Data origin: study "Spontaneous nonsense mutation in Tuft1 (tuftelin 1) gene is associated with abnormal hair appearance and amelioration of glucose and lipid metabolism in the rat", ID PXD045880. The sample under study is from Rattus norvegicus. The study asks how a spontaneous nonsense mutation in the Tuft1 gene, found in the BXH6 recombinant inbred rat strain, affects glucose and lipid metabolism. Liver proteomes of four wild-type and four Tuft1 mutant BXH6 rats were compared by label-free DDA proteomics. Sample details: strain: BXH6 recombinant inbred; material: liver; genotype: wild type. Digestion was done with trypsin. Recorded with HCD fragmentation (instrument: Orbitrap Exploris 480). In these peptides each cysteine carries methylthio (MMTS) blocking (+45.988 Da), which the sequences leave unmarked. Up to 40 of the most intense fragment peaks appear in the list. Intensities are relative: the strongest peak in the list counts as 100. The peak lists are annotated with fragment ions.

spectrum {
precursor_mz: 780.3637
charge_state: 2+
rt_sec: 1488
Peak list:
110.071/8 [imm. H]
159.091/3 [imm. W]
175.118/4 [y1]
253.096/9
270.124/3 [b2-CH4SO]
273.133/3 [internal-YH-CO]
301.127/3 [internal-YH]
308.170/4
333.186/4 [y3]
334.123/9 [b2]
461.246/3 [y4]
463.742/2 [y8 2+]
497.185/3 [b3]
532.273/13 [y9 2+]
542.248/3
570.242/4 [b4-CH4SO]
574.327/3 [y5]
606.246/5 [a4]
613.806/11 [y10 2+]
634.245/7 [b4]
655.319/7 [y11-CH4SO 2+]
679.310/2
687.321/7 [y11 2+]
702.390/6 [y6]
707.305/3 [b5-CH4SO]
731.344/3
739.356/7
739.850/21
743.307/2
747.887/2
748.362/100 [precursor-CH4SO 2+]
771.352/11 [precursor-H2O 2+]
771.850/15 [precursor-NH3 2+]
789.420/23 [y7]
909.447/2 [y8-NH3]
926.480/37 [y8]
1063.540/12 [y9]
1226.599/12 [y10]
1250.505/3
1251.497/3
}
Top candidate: WM[Oxidation]YHHSQLQGTR
Probability: 99%
Modifications: oxidation on M2
Elemental formula: C68H98N22O19S
Theoretical neutral mass: 1558.7099 Da
Precursor error: +1.9 ppm
Explained intensity: 84%
Backbone bonds with an ion: 10 of 11
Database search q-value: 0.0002
Source protein: Aflatoxin B1 aldehyde reductase member 2 (Akr7a2, Q8CG45)
Location: 306-317
Neutral mass: 1558.713 Da